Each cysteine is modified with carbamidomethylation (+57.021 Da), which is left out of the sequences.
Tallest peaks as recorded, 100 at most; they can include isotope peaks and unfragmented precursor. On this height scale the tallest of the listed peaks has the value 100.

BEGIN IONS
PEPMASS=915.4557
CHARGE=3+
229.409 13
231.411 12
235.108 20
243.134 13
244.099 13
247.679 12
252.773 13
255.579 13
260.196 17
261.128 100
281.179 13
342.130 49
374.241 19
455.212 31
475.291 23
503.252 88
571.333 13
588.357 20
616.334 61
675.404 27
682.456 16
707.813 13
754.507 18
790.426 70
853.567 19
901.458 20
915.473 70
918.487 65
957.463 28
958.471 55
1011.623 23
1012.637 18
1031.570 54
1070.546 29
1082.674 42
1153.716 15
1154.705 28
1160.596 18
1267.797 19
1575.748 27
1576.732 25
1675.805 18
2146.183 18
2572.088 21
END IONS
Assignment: IM[Oxidation]LELPDEIVGDDQELQDSLTNIK
Est. probability: 99%
Mods: oxidation on M2
Precursor mass error: -0.8 ppm
Intensity explained: 58%
Backbone bonds with an ion: 14 of 23
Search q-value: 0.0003
Residues the ladder does not order: I1-M2, L3-E4, P6-E8, G11-Q14, S19-L20, I23-K24
Annotated peaks:
- int(LE), 243.134
- y2, 260.196
- b2, 261.128
- int(PDE), 342.130
- y3, 374.241
- int(ELPD), 455.212
- y4, 475.291
- b4, 503.252
- y5-NH3, 571.333
- b5, 616.334
- y6, 675.404
- y7, 790.426
- y8-NH3, 901.458
- y8, 918.487
- b8, 957.463
- y9, 1031.570
- b9, 1070.546
- y10, 1160.596
- y14, 1575.748

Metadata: Source species: Verticillium dahliae JR2. Conditions of this sample: strain: JR2; material: mycelium; medium: potato dextrose medium; time: 72 h growth; extract: GFP-Trap affinity pull-down. The protein sample was treated with trypsin for digestion. Instrument | Q Exactive HF. Note that fragments of known charge are reported as if singly charged.